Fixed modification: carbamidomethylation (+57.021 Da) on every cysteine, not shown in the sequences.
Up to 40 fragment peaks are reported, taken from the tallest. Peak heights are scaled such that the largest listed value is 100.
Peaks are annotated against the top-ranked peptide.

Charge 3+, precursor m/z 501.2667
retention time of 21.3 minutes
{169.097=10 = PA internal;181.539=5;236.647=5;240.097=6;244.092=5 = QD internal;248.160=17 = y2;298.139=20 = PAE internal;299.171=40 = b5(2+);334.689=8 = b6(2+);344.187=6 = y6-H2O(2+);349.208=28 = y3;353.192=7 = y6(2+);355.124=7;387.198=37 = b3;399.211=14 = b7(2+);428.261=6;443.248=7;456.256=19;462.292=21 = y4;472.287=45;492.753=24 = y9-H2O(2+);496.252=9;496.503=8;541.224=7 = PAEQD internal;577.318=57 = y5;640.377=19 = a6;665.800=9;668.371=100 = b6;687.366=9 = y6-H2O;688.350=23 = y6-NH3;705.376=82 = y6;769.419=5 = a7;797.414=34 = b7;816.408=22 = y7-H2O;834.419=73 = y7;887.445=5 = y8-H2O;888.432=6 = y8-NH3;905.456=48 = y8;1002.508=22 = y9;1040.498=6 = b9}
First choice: RETLPAEQDLTTK, 0.99
Calculated monoisotopic mass: 1500.7784 Da; Precursor error: -0.1 ppm; Backbone bonds with an ion: 9 of 12; Source protein: Proteasome subunit alpha type-1 (PSMA1, P25786); Residues: 196-208; Measured neutral mass: 1500.778 Da; Termini: one end was not made by the enzyme; Order not shown by the fragments: R1-T3, T12-K13

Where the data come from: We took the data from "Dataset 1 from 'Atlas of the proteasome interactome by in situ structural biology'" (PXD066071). Taxonomy: Homo sapiens. Experimental condition: treatment: in situ SDA crosslinking with UV; fraction: SEC fraction 10. Protease for the digest: trypsin. MS instrument: Orbitrap Eclipse.